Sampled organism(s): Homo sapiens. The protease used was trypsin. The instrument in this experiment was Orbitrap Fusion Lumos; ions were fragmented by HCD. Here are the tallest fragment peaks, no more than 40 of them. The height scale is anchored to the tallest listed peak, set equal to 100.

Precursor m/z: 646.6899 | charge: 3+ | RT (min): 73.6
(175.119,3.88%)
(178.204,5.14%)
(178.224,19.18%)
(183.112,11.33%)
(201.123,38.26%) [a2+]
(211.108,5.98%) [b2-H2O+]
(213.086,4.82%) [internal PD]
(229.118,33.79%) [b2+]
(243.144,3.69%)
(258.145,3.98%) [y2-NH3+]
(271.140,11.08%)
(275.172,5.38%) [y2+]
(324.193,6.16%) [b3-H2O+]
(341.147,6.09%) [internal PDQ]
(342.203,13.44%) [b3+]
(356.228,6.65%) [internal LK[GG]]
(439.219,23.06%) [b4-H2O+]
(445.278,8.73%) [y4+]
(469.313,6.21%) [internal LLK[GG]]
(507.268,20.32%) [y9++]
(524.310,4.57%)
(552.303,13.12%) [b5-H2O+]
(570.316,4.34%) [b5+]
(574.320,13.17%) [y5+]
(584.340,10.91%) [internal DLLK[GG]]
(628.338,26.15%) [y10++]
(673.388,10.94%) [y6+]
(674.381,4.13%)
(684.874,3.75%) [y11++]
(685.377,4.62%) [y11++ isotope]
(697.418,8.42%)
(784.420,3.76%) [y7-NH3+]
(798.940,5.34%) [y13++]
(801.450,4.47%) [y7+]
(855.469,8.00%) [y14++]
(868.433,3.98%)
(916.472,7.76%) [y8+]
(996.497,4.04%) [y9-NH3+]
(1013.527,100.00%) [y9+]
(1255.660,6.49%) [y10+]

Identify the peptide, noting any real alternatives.
EVIDLLK[GG]PDQVEGIQK
Chance of being right: 99%
Other possibilities: none in contention

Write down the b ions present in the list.
b2, b3 and b5.

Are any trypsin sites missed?
There are none.